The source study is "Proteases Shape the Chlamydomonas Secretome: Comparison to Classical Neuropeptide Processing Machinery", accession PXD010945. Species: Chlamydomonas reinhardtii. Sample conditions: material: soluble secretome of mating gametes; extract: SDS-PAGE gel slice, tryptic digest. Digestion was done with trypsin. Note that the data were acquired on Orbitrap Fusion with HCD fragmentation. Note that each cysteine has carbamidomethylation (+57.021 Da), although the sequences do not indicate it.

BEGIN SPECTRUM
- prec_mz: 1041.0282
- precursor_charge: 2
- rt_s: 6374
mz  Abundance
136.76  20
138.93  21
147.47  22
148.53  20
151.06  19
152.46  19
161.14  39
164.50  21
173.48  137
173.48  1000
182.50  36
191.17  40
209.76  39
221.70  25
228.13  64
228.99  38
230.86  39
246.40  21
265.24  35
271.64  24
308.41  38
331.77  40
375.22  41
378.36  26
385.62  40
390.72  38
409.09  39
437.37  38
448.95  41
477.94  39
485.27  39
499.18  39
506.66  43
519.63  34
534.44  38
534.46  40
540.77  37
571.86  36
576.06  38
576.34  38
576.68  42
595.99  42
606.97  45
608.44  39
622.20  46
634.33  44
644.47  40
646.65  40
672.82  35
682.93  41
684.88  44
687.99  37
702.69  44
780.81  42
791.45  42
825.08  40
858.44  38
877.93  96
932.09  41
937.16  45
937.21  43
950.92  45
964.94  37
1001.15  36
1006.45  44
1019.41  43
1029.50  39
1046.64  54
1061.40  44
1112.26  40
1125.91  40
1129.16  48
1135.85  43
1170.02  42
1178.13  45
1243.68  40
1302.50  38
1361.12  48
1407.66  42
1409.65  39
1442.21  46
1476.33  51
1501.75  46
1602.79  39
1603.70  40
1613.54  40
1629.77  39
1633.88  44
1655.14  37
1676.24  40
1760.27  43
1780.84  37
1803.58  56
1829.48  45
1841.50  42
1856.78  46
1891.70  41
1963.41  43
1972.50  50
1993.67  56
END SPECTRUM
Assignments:
228.13 b_2
375.22 y_3
877.93 y_16²⁺
Matches: {"VQVPDLVTDYM(+15.99)SGATLLDK": "low, 60%"}